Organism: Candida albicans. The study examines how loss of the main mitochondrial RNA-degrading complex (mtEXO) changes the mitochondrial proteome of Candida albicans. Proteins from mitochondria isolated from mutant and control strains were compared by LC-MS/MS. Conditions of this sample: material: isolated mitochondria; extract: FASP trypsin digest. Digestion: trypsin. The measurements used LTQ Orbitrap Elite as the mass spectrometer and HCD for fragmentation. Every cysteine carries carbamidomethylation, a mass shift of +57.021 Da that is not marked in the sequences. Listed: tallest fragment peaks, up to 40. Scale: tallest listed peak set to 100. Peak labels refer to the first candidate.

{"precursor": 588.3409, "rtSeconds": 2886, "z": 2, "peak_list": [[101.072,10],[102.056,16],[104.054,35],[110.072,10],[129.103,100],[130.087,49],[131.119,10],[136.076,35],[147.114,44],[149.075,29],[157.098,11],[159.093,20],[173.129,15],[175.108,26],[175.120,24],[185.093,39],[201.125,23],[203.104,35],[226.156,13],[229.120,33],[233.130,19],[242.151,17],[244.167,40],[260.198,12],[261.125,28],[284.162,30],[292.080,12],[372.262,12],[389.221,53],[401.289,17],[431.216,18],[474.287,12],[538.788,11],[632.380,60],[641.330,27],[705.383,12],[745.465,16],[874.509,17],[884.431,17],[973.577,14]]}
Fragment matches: 102.056 -> imm E | 129.103 -> y1-H2O | 130.087 -> y1-NH3 | 136.076 -> imm Y | 147.114 -> y1 | 173.129 -> internal TV-CO | 175.108 -> a2 | 185.093 -> b2-H2O | 201.125 -> internal TV | 203.104 -> b2 | 226.156 -> y2-H2O | 229.120 -> internal VE | 233.130 -> internal PY-CO | 244.167 -> y2 | 261.125 -> internal PY | 284.162 -> b3-H2O | 372.262 -> y3 | 389.221 -> internal PYK | 431.216 -> b4 | 632.380 -> y5 | 745.465 -> y6 | 874.509 -> y7 | 973.577 -> y8
Suggested sequence: TTVEIPYKPK
Chance of being right: 99%
Next best: none
Theoretical neutral mass: 1174.6598 Da; Taxon: Candida albicans; Precursor neutral mass: 1174.667 Da; Stretches of unproven order: P6-Y7